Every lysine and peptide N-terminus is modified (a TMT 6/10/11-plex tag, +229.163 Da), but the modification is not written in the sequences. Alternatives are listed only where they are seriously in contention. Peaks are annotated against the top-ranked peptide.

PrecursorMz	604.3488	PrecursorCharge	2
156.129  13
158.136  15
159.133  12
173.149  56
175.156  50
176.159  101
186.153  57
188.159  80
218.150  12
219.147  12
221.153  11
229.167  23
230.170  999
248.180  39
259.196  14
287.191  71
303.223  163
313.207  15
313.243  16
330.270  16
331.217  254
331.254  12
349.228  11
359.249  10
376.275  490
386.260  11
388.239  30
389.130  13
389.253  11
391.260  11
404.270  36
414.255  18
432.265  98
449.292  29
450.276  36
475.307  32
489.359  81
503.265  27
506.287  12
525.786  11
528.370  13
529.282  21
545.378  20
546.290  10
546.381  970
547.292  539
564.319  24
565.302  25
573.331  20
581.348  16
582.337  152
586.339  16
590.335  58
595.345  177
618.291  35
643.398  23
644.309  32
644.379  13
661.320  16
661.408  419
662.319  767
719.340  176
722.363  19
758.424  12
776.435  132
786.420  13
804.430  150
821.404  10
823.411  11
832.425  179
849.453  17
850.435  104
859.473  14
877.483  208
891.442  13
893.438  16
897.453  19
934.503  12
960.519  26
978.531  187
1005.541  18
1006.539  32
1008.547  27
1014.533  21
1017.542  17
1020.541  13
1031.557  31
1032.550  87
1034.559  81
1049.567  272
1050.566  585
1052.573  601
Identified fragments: y1+ +K (376.275) | y2+ +L (489.359) | y3+ +G (546.381) | y4+ +D (661.408) | y5+ +D (776.435) | y6+ +T (877.483) | b1+ +T (331.217) | b2+ +T (432.265) | b3+ +D (547.292) | b4+ +D (662.319) | b5+ +G (719.340) | b6+ +L (832.425) | y1-NH3+ (359.249) | y3-H2O+ (528.370) | y4-H2O+ (643.398) | y4-NH3+ (644.379) | y5-H2O+ (758.424) | y6-H2O+ (859.473) | b2-H2O+ (414.255) | b3-H2O+ (529.282) | b4-H2O+ (644.309) | a1+ (303.223) | a2+ (404.270) | a6+ (804.430) | precursor-H2O++ (595.345) | TDDG internal (389.130) | intact tag (230.170)
Call: TTDDGLK, 0.99
Modifications: only the fixed ones | Theoretical neutral mass: 1206.6862 Da | Share of listed intensity explained: 63% | Bonds covered: 6 of 6 | Organism: Drosophila melanogaster | Order not fixed by the main ion series: none

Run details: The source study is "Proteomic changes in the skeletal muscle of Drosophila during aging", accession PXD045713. The sample was prepared from Drosophila melanogaster. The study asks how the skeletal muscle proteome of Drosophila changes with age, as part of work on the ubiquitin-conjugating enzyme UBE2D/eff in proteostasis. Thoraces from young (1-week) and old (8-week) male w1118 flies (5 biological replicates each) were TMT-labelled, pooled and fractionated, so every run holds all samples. Sample details: run type: fraction series; strain: w1118; material: thorax (skeletal muscle), male; mixed conditions: age 1 week and 8 weeks; fraction: 5. Proteins were proteolysed with trypsin. Fragmentation was carried out by HCD, with Orbitrap Fusion as the instrument.